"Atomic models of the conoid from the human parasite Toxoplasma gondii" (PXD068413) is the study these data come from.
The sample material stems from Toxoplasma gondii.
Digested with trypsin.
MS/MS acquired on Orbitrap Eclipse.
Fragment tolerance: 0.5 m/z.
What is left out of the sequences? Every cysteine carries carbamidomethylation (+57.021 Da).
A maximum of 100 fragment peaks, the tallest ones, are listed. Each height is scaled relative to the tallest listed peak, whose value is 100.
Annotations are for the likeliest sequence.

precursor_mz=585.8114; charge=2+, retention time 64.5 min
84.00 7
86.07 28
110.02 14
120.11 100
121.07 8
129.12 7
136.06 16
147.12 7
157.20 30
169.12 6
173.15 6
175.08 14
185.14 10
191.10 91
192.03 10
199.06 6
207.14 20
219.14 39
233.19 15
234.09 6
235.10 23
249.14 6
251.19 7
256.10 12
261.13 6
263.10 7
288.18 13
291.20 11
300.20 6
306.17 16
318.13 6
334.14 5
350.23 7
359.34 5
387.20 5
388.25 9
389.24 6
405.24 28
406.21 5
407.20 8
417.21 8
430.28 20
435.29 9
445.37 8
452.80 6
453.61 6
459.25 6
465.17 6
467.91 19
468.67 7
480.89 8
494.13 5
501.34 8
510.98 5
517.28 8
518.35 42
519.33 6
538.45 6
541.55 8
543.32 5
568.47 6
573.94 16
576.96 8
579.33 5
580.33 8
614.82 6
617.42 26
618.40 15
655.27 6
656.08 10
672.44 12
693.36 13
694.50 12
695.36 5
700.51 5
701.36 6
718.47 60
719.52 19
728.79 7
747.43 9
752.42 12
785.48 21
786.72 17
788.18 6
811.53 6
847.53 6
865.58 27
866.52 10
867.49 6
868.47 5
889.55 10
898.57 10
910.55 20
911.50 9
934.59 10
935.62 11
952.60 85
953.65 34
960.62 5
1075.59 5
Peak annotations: 86.07 = Imm-L/I; 120.11 = Imm-F; 129.12 = y1-H2O; 147.12 = y1; 191.10 = a2; 219.14 = b2; 288.18 = b3-H2O; 291.20 = y3; 306.17 = b3; 387.20 = y4-H2O; 388.25 = y4-NH3; 405.24 = y4; 406.21 = y4 M+1; 435.29 = b4-H2O; 501.34 = y5-NH3; 518.35 = y5; 519.33 = y5 M+1; 576.96 = precursor-H2O 2+; 617.42 = y6; 700.51 = y7-H2O; 701.36 = y7-NH3; 718.47 = y7; 719.52 = y7 M+1; 847.53 = y8-H2O; 865.58 = y8; 866.52 = y8 M+1; 934.59 = y9-H2O; 952.60 = y9; 953.65 = y9 M+1
Peptide candidates:
  AFSFTVLNGSK [0.99]
PTMs: none
Formula: C54H83N13O16
Precursor mass error: +0.1 ppm
Matched intensity: 51%
Bonds covered: 8 of 10
Protein match: Endonuclease/exonuclease/phosphatase family protein (TGME49_293190, A0A125YFF2)
Position in protein: 414-424
Organism: Toxoplasma gondii
Precursor neutral mass: 1169.608 Da
Order not shown by the fragments: A1-F2, G9-S10